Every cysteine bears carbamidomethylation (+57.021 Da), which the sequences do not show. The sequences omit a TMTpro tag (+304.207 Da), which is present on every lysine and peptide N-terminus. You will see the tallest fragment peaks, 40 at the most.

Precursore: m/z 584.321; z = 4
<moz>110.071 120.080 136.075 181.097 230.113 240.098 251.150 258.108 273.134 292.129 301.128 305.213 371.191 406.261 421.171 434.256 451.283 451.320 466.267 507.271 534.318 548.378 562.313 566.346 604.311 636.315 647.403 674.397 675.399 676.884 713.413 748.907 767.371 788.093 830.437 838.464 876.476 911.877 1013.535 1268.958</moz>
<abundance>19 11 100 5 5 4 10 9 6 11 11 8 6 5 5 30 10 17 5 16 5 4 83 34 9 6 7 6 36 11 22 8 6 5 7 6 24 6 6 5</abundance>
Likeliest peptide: EQLYQEIIHYFDK
Confidence: high, 99%
Monoisotopic mass: 2333.2553 Da
Bond coverage: 9 of 12
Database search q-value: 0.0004
From protein: Dedicator of cytokinesis protein 1 (DOCK1, Q14185)
Order not fixed by the main ion series: Q5-I8
Interpreted peaks: 110.071 imm(H) | 120.080 imm(F) | 136.075 imm(Y) | 230.113 int QE-28 | 240.098 int QE-18 | 251.150 int IH | 258.108 int QE | 273.134 int HY-28 | 292.129 int YQ | 301.128 int HY | 305.213 whole tag | 371.191 int QEI | 406.261 a1 | 421.171 int YQE | 434.256 b1 | 451.320 y1 | 507.271 y5(2+) | 534.318 a2 | 562.313 b2 | 566.346 y2 | 647.403 a3 | 675.399 b3 | 713.413 y3 | 748.907 y9(2+) | 830.437 y10(2+) | 838.464 b4 | 876.476 y4 | 1013.535 y5

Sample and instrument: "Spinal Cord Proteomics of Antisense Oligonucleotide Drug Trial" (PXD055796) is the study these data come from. Organism(s): Homo sapiens. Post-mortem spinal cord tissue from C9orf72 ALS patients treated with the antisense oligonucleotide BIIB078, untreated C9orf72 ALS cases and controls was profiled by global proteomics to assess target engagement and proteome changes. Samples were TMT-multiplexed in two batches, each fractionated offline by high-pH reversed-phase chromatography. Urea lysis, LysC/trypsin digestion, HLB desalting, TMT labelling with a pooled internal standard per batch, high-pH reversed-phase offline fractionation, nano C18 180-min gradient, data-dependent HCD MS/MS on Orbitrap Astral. The sample: run type: fraction series; material: spinal cord tissue; extract: high-pH reversed-phase peptide fraction; fraction: 05. Protease: trypsin. Acquisition details: instrument Orbitrap Astral, fragmentation HCD.